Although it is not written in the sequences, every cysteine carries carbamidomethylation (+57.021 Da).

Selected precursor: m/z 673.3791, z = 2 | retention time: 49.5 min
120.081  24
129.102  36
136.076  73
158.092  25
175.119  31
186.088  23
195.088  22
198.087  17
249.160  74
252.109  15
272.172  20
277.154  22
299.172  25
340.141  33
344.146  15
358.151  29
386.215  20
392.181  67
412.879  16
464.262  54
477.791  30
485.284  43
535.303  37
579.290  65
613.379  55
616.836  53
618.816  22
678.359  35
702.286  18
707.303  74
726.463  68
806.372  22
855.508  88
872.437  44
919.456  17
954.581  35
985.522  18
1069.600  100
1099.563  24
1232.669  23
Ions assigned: imm(Y) (136.076), y1-NH3 (158.092), y1 (175.119), a2 (249.160), y2 (272.172), b2 (277.154), int. DVE (344.146), y3 (386.215), b3 (392.181), y8²⁺ (477.791), y4 (485.284), y9²⁺ (535.303), y5 (613.379), y10²⁺ (616.836), y6 (726.463), y7 (855.508), y8 (954.581), y9 (1069.600), y10 (1232.669)
Putative peptide: IYDVELKVNPR (very strong)
Calculated mass: 1344.7402 Da; Precursor mass error: +2.6 ppm; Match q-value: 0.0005; Peptide ends: one end was not made by the enzyme; Stretches of unproven order: none

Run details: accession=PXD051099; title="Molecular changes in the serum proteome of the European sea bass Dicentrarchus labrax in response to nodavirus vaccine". Sample: Dicentrarchus labrax. Sample details: material: blood serum. Protease for the digest: trypsin. Spectra were acquired on Orbitrap Exploris 480.